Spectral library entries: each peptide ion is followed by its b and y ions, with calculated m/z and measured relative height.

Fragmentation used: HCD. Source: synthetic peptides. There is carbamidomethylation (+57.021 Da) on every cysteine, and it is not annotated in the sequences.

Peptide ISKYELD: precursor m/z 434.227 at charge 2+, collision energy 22
> 134.045:230 <y1+>
> 201.123:140 <b2+>
> 247.129:90 <y2+>
> 311.166:10 <b5++>
> 329.218:20 <b3+>
> 367.708:160 <b6++>
> 539.235:20 <y4+>
> 621.324:220 <b5+>
> 667.330:280 <y5+>
> 734.408:180 <b6+>
> 754.362:999 <y6+>

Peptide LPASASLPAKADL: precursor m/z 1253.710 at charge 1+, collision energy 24
> 440.250:40 <b5+>
> 446.261:20 <y4+>
> 527.282:110 <b6+>
> 614.351:999 <y6+>
> 640.366:400 <b7+>
> 727.435:120 <y7+>
> 737.419:30 <b8+>
> 808.456:100 <b9+>
> 814.467:160 <y8+>
> 885.504:60 <y9+>
> 936.551:360 <b10+>
> 972.536:120 <y10+>
> 1007.588:410 <b11+>
> 1043.573:120 <y11+>
> 1122.615:460 <b12+>
> 1140.626:110 <y12+>

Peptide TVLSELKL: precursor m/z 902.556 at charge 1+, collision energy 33
> 201.123:999 <b2+>
> 260.197:549 <y2+>
> 314.207:490 <b3+>
> 373.281:280 <y3+>
> 401.239:310 <b4+>
> 502.324:80 <y4+>
> 530.282:310 <b5+>
> 589.356:280 <y5+>
> 643.366:80 <b6+>
> 702.440:130 <y6+>

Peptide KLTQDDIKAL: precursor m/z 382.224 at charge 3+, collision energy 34
> 132.102:521 <y1+>
> 203.139:130 <y2+>
> 242.186:739 <b2+>
> 331.234:999 <y3+>
> 343.234:304 <b3+>
> 444.318:304 <y4+>
> 471.293:130 <b4+>
> 559.345:87 <y5+>
> 586.320:130 <b5+>
> 701.346:87 <b6+>

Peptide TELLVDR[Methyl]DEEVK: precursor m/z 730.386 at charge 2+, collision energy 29
> 147.113:649 <y1+>
> 231.098:759 <b2+>
> 246.181:629 <y2+>
> 344.182:649 <b3+>
> 375.224:60 <y3+>
> 457.266:220 <b4+>
> 504.266:220 <y4+>
> 558.798:120 <y9++>
> 607.799:130 <b10++>
> 615.340:719 <y10++>
> 679.862:110 <y11++>
> 789.410:350 <y6+>
> 904.437:609 <y7+>
> 956.505:330 <b8+>
> 1003.505:450 <y8+>
> 1085.547:110 <b9+>
> 1116.589:280 <y9+>
> 1214.590:999 <b10+>
> 1229.674:210 <y10+>
> 1313.658:629 <b11+>

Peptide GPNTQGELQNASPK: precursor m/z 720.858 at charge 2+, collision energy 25
> 147.113:20 <y1+>
> 155.081:60 <b2+>
> 244.166:350 <y2+>
> 269.124:100 <b3+>
> 331.198:250 <y3+>
> 370.172:200 <b4+>
> 402.235:60 <y4+>
> 498.231:230 <b5+>
> 516.278:140 <y5+>
> 536.275:20 <y10++>
> 555.252:20 <b6+>
> 586.799:50 <y11++>
> 643.820:40 <y12++>
> 644.336:180 <y6+>
> 684.295:60 <b7+>
> 692.347:130 <y13++>
> 757.420:220 <y7+>
> 797.379:40 <b8+>
> 886.463:110 <y8+>
> 925.437:50 <b9+>
> 943.484:999 <y9+>
> 1039.480:20 <b10+>
> 1071.543:380 <y10+>
> 1110.517:70 <b11+>
> 1172.591:240 <y11+>
> 1197.549:100 <b12+>
> 1286.634:130 <y12+>

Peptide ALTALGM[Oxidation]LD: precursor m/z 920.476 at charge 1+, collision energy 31
> 185.128:223 <b2+>
> 247.129:210 <y2+>
> 286.176:670 <b3+>
> 357.213:999 <b4+>
> 394.164:302 <y3+>
> 451.186:171 <y4+>
> 470.297:263 <b5+>
> 527.319:342 <b6+>
> 564.270:381 <y5+>
> 635.307:92 <y6+>
> 674.354:434 <b7+>
> 736.355:105 <y7+>
> 787.438:105 <b8+>

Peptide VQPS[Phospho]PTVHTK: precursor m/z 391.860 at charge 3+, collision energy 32
> 147.113:390 <y1+>
> 193.113:50 <y3++>
> 228.134:809 <b2+>
> 248.160:569 <y2+>
> 341.698:130 <y6++>
> 385.219:999 <y3+>
> 473.723:120 <y8++>
> 484.288:340 <y4+>
> 585.336:440 <y5+>
> 682.388:849 <y6+>
> 849.387:50 <y7+>

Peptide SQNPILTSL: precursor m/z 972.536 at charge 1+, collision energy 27
> 216.098:190 <b2+>
> 219.134:20 <y2+>
> 320.182:10 <y3+>
> 330.141:290 <b3+>
> 427.194:190 <b4+>
> 433.266:50 <y4+>
> 540.278:599 <b5+>
> 643.403:999 <y6+>
> 653.362:929 <b6+>
> 754.409:689 <b7+>
> 757.445:200 <y7+>
> 841.441:240 <b8+>

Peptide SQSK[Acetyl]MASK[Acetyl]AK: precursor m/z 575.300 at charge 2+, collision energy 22
> 147.113:100 <y1+>
> 216.098:779 <b2+>
> 218.150:100 <y2+>
> 303.130:110 <b3+>
> 388.255:80 <y3+>
> 424.239:20 <y7++>
> 467.755:340 <y8++>
> 473.235:120 <b4+>
> 475.287:230 <y4+>
> 531.784:60 <y9++>
> 546.325:350 <y5+>
> 604.276:100 <b5+>
> 675.313:70 <b6+>
> 677.365:450 <y6+>
> 762.345:20 <b7+>
> 847.471:180 <y7+>
> 932.451:40 <b8+>
> 934.503:999 <y8+>
> 1003.488:60 <b9+>

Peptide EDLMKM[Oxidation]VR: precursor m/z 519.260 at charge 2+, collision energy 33
> 175.119:807 <y1+>
> 245.077:999 <b2+>
> 274.187:250 <y2+>
> 275.163:77 <y4++>
> 340.683:250 <y5++>
> 358.161:365 <b3+>
> 397.225:615 <y6++>
> 421.223:480 <y3+>
> 454.738:346 <y7++>
> 549.318:922 <y4+>
> 680.358:692 <y5+>
> 793.442:211 <y6+>
> 908.469:58 <y7+>

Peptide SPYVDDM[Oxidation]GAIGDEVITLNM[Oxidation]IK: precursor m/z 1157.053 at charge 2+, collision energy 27
> 348.155:461 <b3+>
> 407.232:77 <y3+>
> 447.224:307 <b4+>
> 521.275:384 <y4+>
> 562.251:230 <b5+>
> 634.359:230 <y5+>
> 677.278:307 <b6+>
> 735.407:768 <y6+>
> 824.313:154 <b7+>
> 848.491:230 <y7+>
> 947.559:154 <y8+>
> 952.372:230 <b9+>
> 1065.011:77 <y19++>
> 1065.456:538 <b10+>
> 1076.602:154 <y9+>
> 1191.629:154 <y10+>
> 1248.650:999 <y11+>
> 1361.734:307 <y12+>
> 1489.793:230 <y14+>
> 1578.699:154 <b15+>
> 1866.882:154 <y17+>

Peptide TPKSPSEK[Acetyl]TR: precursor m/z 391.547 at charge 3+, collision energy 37
> 175.119:519 <y1+>
> 199.108:130 <b2+>
> 207.621:10 <b4++>
> 223.640:70 <y3++>
> 256.147:20 <b5++>
> 276.167:779 <y2+>
> 299.663:20 <b6++>
> 327.203:130 <b3+>
> 380.203:160 <y6++>
> 414.235:420 <b4+>
> 446.272:999 <y3+>
> 487.767:20 <y8++>
> 575.315:679 <y4+>
> 598.320:20 <b6+>
> 662.347:450 <y5+>
> 759.400:589 <y6+>
> 846.432:619 <y7+>
> 974.527:90 <y8+>

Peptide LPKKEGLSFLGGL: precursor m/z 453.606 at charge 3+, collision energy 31
> 132.102:999 <y1+>
> 189.123:639 <y2+>
> 211.144:70 <b2+>
> 234.171:20 <b4++>
> 246.145:100 <y3+>
> 339.239:20 <b3+>
> 383.745:10 <b7++>
> 427.261:40 <b8++>
> 500.795:529 <b9++>
> 506.297:20 <y5+>
> 557.337:80 <b10++>
> 585.848:120 <b11++>
> 614.358:210 <b12++>
> 623.364:20 <y12++>
> 653.398:50 <b6+>
> 766.482:50 <b7+>
> 853.514:30 <b8+>
> 1000.583:90 <b9+>